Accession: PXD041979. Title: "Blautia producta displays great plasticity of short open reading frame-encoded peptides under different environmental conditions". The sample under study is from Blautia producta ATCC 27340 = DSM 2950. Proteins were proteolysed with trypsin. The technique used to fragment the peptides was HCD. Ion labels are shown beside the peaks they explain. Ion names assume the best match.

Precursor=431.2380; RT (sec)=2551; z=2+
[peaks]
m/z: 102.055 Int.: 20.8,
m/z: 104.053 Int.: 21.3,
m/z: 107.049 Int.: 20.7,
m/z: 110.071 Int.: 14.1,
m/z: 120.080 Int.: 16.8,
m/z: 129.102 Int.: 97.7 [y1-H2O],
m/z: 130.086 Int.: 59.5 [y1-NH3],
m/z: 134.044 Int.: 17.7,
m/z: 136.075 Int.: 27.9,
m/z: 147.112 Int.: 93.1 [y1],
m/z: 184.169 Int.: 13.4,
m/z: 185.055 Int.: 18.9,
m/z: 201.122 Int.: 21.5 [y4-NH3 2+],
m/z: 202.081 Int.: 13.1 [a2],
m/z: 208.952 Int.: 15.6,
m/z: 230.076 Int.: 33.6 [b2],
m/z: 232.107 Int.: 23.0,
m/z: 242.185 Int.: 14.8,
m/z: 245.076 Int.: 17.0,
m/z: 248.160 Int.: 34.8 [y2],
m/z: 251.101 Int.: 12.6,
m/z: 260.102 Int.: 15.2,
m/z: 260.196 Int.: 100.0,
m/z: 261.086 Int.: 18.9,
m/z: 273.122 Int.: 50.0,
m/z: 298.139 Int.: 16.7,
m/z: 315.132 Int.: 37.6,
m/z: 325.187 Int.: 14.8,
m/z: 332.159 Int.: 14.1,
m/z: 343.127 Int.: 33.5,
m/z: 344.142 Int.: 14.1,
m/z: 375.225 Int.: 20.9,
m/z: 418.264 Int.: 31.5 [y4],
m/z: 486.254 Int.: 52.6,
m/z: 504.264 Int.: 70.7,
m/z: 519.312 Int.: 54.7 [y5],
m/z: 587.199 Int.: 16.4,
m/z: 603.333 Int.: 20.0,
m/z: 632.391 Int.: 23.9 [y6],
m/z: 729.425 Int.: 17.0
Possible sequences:
1. DNITGLTK, 0.99
PTMs: none; Chemical formula: C36H64N10O14; Monoisotopic mass: 860.4603 Da; Matched intensity: 38%; From protein: ABC transporter substrate-binding protein (GXM18_05365, A0ABX6J4D7); Species: Blautia producta; Residues whose order the peaks leave open: D1-N2, G5-L6